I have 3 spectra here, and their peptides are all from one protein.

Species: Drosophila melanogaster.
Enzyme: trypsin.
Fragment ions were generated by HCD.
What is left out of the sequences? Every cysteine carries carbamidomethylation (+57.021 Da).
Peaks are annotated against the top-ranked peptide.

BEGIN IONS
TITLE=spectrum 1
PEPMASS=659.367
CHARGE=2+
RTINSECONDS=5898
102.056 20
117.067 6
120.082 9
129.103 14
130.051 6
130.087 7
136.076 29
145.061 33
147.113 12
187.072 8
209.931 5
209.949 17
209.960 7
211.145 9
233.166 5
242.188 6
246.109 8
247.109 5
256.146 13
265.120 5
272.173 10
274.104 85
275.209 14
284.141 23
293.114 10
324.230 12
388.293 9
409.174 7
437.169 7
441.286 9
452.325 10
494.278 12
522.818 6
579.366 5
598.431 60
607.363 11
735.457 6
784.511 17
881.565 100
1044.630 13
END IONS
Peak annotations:
y1 +K	147.113
y2 +K	275.209
y3 +I	388.293
y5 +PI	598.431
y6 +W	784.511
y7 +P	881.565
y7++	441.286
y8 +Y	1044.630
y8++	522.818
b2 +SG	145.061
b3 +E	274.104
b4 +Y	437.169
y1-H2O	129.103
y1-NH3	130.087
a2	117.067
a3	246.109
a4	409.174
int(GE)	187.072
int(PI)	211.145
int(IK)	242.188
int(PW-CO)	256.146
int(EY-CO)	265.120
int(PW)	284.141
int(EY)	293.114
int(PII)	324.230
int(PIIK)	452.325
int(PWPI)	494.278
int(PWPII)	607.363
int(PWPIIK)	735.457
imm(E)	102.056
imm(Y)	136.076
Hits:
1. SGEYPWPIIKK (very high)

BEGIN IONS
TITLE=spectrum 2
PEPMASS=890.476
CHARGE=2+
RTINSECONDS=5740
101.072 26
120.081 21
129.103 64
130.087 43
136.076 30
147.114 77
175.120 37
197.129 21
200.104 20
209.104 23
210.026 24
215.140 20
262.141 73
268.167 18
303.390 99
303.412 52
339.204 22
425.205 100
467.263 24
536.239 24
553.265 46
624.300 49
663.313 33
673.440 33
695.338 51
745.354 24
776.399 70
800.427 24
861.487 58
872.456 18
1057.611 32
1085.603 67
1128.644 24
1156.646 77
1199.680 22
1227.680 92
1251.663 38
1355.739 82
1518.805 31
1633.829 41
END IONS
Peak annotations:
y1 +K	147.114
y2 +D	262.141
y3 +Y	425.205
y4 +Q	553.265
y5 +A	624.300
y6 +A	695.338
b5	663.313
b6 +I	776.399
b9 +IPV	1085.603
b10 +A	1156.646
b11 +A	1227.680
b12 +Q	1355.739
b13 +Y	1518.805
b14 +D	1633.829
y1-H2O	129.103
y1-NH3	130.087
y4-NH3	536.239
b7-NH3	872.456
a9	1057.611
a10	1128.644
a11	1199.680
int(PV)	197.129
int(AQ)	200.104
int(PVA)	268.167
int(PVAA)	339.204
int(PVAAQ)	467.263
imm(Q)	101.072
imm(F)	120.081
imm(Y)	136.076
Hits:
1. FTREEIIPVAAQYDK (very high)

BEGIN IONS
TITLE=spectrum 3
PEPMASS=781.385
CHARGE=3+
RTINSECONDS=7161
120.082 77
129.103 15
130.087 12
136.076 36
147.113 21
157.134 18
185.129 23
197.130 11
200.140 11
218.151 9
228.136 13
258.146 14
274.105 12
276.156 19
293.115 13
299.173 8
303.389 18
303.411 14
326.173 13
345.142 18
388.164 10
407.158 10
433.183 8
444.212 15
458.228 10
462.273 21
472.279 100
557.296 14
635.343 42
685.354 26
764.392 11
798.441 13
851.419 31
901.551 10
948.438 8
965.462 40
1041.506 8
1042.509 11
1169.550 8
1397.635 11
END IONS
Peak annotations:
y1 +K	147.113
y2 +E	276.156
y4 +PV	472.279
y5 +Y	635.343
y6 +E	764.392
y7 +S	851.419
y8 +N	965.462
y10 +GF	1169.550
y13 +GGN	1397.635
b2 +IA	185.129
b5 +SDA	458.228
b6 +V	557.296
b7 +Q	685.354
b8 +I	798.441
y1-H2O	129.103
y1-NH3	130.087
y2-H2O	258.146
y8-NH3	948.438
a2	157.134
int(PV)	197.130
int(VQ-CO)	200.140
int(VQ)	228.136
int(ASD)	274.105
int(EY)	293.115
int(AVQ)	299.173
int(PVE)	326.173
int(ASDA)	345.142
int(NGFN)	433.183
imm(F)	120.082
imm(Y)	136.076
Hits:
1. IASDAVQIFGGNGFNSEYPVEK (very high)

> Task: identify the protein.
Medium-chain specific acyl-CoA dehydrogenase, mitochondrial (Mcad, Q9VSA3).

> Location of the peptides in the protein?
FTREEIIPVAAQYDK (51-65), SGEYPWPIIKK (66-76), IASDAVQIFGGNGFNSEYPVEK (364-385).

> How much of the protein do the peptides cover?
A total of 48 of 419 residues (11%).